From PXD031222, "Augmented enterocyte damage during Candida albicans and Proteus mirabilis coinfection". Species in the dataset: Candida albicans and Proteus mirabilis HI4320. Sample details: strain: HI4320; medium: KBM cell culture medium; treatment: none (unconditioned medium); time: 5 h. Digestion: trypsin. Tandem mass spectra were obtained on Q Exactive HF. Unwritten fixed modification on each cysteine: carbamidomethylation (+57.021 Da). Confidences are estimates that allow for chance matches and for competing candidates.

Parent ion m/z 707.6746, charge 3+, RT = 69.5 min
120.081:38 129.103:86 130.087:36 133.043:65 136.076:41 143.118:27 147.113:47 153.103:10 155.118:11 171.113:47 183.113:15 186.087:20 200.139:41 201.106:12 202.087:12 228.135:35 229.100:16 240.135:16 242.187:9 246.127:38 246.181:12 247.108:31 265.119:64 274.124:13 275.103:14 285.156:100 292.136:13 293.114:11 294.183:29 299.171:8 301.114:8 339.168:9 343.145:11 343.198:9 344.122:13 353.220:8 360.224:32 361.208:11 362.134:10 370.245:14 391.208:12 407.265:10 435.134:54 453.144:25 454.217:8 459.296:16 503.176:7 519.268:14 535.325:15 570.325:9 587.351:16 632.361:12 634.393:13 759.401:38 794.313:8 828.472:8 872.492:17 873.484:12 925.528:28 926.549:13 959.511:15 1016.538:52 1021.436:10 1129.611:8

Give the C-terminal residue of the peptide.
Lysine, K.

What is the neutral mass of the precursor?
2120.002 Da. Working: subtract the proton mass 1.00728 from the m/z, then multiply by 3.

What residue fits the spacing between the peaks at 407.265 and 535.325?
Peak-to-peak difference 128.060; matches glutamine (Q), residue mass 128.059.

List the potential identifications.
EYCIKPMNCPGHVQIFK
Confidence: 0.99

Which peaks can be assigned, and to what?
mz,ion
120.08,imm. F
129.10,y1-18
130.09,y1-17
133.04,imm. C(cam)
136.08,imm. Y
147.11,y1
265.12,a2
275.10,b2-18
293.11,b2
294.18,y2
343.15,int. PMN
391.21,int. PGHV
407.27,y3
435.13,b3-18
453.14,b3
503.18,int. PMNC
519.27,int. PGHVQ
535.33,y4
634.39,y5
828.47,y7
925.53,y8
Looks chimeric with: VANLGSLGDQVNVK/2 at m/z 707.39, with b2 171.11, y2 246.18, b3 285.16, y3 360.22, y4 459.30, y5 587.35, y7 759.40, y9 959.51, y10 1016.54